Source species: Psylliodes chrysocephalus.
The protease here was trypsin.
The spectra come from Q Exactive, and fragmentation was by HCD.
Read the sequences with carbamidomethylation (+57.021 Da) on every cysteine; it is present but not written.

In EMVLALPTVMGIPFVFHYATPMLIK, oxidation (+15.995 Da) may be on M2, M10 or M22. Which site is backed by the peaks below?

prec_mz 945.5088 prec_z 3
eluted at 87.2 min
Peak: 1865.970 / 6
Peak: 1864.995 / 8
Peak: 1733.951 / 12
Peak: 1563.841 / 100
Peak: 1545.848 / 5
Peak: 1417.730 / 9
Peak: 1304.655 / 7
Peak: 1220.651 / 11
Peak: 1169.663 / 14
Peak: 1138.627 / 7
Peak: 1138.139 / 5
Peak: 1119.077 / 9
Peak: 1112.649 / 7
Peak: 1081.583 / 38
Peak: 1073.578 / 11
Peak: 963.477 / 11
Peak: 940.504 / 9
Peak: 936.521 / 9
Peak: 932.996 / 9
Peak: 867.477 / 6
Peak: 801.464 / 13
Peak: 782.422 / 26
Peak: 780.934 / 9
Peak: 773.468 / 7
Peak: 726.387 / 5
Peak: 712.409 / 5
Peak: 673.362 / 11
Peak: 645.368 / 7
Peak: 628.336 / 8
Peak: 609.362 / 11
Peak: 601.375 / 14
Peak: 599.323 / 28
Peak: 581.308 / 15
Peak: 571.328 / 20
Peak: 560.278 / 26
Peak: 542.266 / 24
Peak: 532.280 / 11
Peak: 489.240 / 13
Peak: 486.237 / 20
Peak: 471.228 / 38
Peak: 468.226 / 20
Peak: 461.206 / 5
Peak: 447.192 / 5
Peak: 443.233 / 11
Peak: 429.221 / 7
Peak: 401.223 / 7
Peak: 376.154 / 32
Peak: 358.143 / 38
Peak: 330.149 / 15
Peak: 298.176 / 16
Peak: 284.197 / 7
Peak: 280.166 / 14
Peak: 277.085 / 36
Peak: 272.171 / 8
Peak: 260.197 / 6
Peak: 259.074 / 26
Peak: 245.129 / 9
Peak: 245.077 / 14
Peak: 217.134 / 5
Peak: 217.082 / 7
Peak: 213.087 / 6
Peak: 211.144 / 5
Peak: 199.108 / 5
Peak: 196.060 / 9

There is a fit between b2 at 277.085, b3 at 376.154 and y19++ at 1081.583 and M2, and none between b2 at 277.085, b3 at 376.154 and y19++ at 1081.583 and M10. Fits M2, not M22: b2 at 277.085, y19++ at 1081.583 and y13 at 1563.841. The modification is placed on M2, which gives EM(ox)VLALPTVMGIPFVFHYATPMLIK.

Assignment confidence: secure, 99%
Explained peaks: internal PT = 199.108 | internal LP = 211.144 | b2-CH4SO = 213.087 | internal PF-CO = 217.134 | internal PF = 245.129 | b2-H2O = 259.074 | y2 = 260.197 | b2 = 277.085 | internal PTV-H2O = 280.166 | internal VLA = 284.197 | internal PTV = 298.176 | internal TPM = 330.149 | b3-H2O = 358.143 | b3 = 376.154 | internal VMGI = 401.223 | internal TPML = 443.233 | b4-H2O = 471.228 | internal PTVMG = 486.237 | b4 = 489.240 | a5 = 532.280 | b5-H2O = 542.266 | b5 = 560.278 | internal PTVMGI = 599.323 | y5 = 601.375 | b6-CH4SO = 609.362 | a6 = 645.368 | b6 = 673.362 | y7 = 773.468 | y13++ = 782.422 | y15++ = 867.477 | y16++ = 932.996 | y8 = 936.521 | y9 = 1073.578 | y19++ = 1081.583 | y20++ = 1138.139 | y10 = 1220.651 | y13-H2O = 1545.848 | y13 = 1563.841 | y15 = 1733.951 | y16 = 1864.995